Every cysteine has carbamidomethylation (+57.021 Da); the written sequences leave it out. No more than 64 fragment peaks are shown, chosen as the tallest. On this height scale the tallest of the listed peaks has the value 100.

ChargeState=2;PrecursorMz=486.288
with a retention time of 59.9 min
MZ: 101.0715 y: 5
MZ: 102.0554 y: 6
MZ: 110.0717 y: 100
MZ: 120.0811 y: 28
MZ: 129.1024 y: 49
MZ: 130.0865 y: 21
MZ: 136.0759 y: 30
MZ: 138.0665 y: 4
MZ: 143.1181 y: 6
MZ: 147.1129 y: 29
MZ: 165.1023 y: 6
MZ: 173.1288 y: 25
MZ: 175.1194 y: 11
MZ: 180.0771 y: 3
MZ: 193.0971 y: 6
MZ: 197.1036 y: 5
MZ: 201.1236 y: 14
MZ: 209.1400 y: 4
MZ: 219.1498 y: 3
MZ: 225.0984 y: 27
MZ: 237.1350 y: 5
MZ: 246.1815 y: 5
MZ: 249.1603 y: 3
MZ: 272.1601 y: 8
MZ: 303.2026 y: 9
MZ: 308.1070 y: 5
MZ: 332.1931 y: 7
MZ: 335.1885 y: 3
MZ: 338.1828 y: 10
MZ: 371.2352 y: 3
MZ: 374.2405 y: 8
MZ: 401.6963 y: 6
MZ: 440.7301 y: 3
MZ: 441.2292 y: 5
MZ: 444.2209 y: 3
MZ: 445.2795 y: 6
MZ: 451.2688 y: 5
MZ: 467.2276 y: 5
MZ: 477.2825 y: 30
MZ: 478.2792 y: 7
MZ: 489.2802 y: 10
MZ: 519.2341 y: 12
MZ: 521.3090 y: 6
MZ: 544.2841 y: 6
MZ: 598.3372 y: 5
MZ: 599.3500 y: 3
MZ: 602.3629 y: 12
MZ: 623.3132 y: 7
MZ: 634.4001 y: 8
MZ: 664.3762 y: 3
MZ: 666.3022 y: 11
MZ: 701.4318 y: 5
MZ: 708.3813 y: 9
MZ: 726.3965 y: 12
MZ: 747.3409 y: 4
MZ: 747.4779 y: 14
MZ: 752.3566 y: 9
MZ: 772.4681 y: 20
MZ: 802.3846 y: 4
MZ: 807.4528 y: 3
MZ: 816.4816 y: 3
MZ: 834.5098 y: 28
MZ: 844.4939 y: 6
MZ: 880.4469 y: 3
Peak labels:
mz,ion
110.0717,immonium H
129.1024,y1-18
130.0865,y1-17
147.1129,y1
197.1036,a2
225.0984,b2
338.1828,b3
374.2405,y6^2
477.2825,p-18^2
634.4001,y5
747.4779,y6
807.4528,b7-18
834.5098,y7
Candidate sequences: {"HSLVIM(ox)KK": "good"}
Modified residues: oxidation on M6; Formula: C43H78N12O11S; Bond coverage: 4 of 7; Neutral mass: 970.561 Da; Order not shown by the fragments: V4-K7

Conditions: The sample material stems from Mus musculus. Recorded for this sample: genotype: wild type; health: healthy. Digest: trypsin. Mass spectrometer Q Exactive HF-X, fragmentation HCD.